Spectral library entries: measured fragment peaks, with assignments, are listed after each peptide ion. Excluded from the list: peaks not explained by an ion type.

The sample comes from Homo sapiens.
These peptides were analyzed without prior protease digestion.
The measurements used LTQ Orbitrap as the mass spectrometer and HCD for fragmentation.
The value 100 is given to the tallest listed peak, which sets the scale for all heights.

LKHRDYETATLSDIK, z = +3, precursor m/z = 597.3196
> 110.07=7 "imm(H)"
> 129.10=100 "y1-18"
> 130.09=11 "y1-17"
> 136.08=8 "imm(Y)"
> 147.11=28 "y1"
> 173.09=4 "internal TA"
> 215.14=5 "internal TL"
> 225.16=4 "b2-17"
> 242.19=19 "b2"
> 260.20=58 "y2"
> 325.69=7 "b5(2+)"
> 375.22=4 "y3"
> 407.22=6 "b6(2+)"
> 417.20=6 "internal TLSD"
> 462.25=13 "y4"
> 471.74=16 "b7(2+)"
> 513.26=7 "b8-18(2+)"
> 522.27=14 "b8(2+)"
> 548.78=7 "b9-18(2+)"
> 557.79=21 "b9(2+)"
> 559.62=9 "y14(3+)"
> 575.34=13 "y5"
> 591.32=9 "prec-18(3+)"
> 599.30=15 "b10-18(2+)"
> 608.31=20 "b10(2+)"
> 650.37=5 "b5"
> 655.85=7 "b11-18(2+)"
> 664.85=7 "b11(2+)"
> 665.35=8 "b11(2+) isotope"
> 676.39=25 "y6"
> 706.36=7 "y12(2+)"
> 708.37=7 "b12(2+)"
> 747.42=17 "y7"
> 756.87=18 "b13-18(2+)"
> 765.88=42 "b13(2+)"
> 774.88=89 "y13(2+)"
> 838.93=11 "y14(2+)"
> 848.47=18 "y8"
> 942.48=10 "b7"
> 977.51=4 "y9"
> 1114.56=5 "b9"
Confidence: 0.99

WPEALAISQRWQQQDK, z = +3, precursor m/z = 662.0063
> 129.10=62 "y1-18"
> 147.11=10 "y1"
> 159.09=60 "imm(W)"
> 256.14=7 "a2"
> 262.14=8 "y2"
> 298.14=18 "internal PEA"
> 599.98=30 "y15(3+)"
> 602.30=14 "y9(2+)"
> 658.84=10 "y10(2+)"
> 694.35=38 "y11(2+)"
> 750.90=33 "y12(2+)"
> 786.41=56 "y13(2+)"
> 841.93=10 "y14-18(2+)"
> 850.94=36 "y14(2+)"
> 890.95=8 "y15-17(2+)"
> 899.46=100 "y15(2+)"
> 1203.58=15 "y9"
> 1316.66=6 "y10"
Confidence: 0.99